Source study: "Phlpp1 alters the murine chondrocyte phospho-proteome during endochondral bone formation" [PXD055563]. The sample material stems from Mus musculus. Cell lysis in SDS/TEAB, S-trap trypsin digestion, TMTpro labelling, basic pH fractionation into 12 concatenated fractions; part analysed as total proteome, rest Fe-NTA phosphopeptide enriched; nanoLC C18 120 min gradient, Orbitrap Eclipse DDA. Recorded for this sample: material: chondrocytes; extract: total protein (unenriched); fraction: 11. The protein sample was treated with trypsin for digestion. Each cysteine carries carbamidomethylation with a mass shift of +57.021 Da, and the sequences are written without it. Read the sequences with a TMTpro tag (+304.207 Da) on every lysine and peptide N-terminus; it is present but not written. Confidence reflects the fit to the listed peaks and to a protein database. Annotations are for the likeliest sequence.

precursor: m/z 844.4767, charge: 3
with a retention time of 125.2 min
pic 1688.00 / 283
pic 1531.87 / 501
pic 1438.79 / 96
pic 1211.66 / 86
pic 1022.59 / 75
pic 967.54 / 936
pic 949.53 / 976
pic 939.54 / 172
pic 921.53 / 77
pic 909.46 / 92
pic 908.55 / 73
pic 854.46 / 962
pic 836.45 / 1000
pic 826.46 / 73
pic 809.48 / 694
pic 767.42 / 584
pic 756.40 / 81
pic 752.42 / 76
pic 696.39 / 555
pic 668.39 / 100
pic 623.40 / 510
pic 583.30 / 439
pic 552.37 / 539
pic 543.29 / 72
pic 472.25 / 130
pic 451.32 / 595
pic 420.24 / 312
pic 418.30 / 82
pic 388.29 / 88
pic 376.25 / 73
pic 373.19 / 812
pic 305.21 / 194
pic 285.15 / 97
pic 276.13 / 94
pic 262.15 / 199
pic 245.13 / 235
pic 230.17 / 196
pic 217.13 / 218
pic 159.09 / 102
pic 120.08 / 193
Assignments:
  451.32 y1
  552.37 y2
  623.40 y3
  809.48 y4
  908.55 y5
  1022.59 y6
  420.24 b1
  583.30 b2
  696.39 b3
  767.42 b4
  854.46 b5
  967.54 b6
  1211.66 b8
  1438.79 b10
  836.45 b5-H2O
  949.53 b6-H2O
  668.39 a3
  826.46 a5
  939.54 a6
  217.13 internal-PF-CO
  245.13 internal-PF
  276.13 internal-FQ
  285.15 internal-VAN
  373.19 internal-PFQ
  472.25 internal-PFQV
  543.29 internal-PFQVA
  120.08 F immonium
  159.09 W immonium
  305.21 whole tag
Assignment: DYIASLPFQVANVWATK (very strong, 99%)
Modifications: only the fixed ones; Formula: C107[13C]14H185N23[15N]4O31; Error: +0.1 ppm; Explained intensity: 86%; Bonds covered: 14 of 16; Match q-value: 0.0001; Protein: Anaphase-promoting complex subunit 1 (Anapc1, P53995); Protein positions: 168-184; Protein's organism: Mus musculus; Precursor neutral mass: 2530.408 Da; Stretches of unproven order: P7-F8, Q9-V10